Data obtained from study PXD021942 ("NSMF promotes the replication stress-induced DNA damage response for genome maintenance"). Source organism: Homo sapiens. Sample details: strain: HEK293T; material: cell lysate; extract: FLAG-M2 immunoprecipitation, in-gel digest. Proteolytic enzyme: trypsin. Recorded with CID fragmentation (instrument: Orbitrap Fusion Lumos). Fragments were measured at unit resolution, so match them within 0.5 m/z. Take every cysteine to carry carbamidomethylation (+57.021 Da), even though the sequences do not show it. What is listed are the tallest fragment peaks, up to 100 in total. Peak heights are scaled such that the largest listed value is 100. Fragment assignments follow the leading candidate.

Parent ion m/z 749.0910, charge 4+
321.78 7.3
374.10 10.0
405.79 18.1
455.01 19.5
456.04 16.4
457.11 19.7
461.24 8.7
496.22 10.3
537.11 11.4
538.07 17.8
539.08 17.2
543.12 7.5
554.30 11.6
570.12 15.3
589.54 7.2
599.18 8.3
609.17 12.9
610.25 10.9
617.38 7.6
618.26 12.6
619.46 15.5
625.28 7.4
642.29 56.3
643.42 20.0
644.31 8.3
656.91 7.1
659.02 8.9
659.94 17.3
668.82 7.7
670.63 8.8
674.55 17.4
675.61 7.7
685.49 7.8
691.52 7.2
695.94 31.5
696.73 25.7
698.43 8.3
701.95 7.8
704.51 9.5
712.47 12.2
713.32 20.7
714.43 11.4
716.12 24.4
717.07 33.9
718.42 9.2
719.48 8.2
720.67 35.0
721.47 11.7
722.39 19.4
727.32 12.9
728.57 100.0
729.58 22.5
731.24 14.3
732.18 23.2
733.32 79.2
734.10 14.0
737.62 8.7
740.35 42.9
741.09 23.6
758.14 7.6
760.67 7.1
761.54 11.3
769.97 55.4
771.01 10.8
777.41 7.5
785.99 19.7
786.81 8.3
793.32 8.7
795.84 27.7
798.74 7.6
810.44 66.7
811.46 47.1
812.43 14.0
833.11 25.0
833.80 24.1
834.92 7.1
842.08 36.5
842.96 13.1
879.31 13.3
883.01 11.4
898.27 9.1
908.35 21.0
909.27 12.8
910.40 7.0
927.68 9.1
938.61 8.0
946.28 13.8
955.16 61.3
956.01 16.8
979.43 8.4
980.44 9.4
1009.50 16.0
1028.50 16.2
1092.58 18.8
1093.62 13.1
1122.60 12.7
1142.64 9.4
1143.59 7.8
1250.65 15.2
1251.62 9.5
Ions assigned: [(642.29, "y5"), (321.78, "y5^2"), (713.32, "y6 +A"), (810.44, "y7 +P"), (938.61, "y8 +Q"), (785.99, "y14^2"), (883.01, "y16^2 +GH"), (695.94, "y19^3 +AYS"), (758.14, "y21^3 +AD"), (496.22, "b5"), (609.17, "b6 +L"), (722.39, "b7 +L"), (793.32, "b8 +A"), (908.35, "b9 +D"), (979.43, "b10 +A"), (712.47, "b14^2"), (769.97, "b15^2 +D"), (842.08, "b17^2 +GS"), (955.16, "b19^2 +PE"), (1028.50, "b20^2 +M[Oxidation]"), (625.28, "y5-NH3"), (643.42, "y5 13C"), (714.43, "y6 13C"), (909.27, "b9 13C")]
Proposed sequence: N[Deamidated]GADHLLADAYSGHDGSPEM[Oxidation]QPAPQNKR (probable)
Modified residues: deamidation on N1 and oxidation on M20 | Chemical formula: C124H189N39O46S | Calculated mass: 2992.3370 Da | Precursor error: -0.7 ppm | From protein: NMDA receptor synaptonuclear signaling and neuronal migration factor (NSMF, Q6X4W1) | Protein positions: 42-69 | Observed mass: 2992.335 Da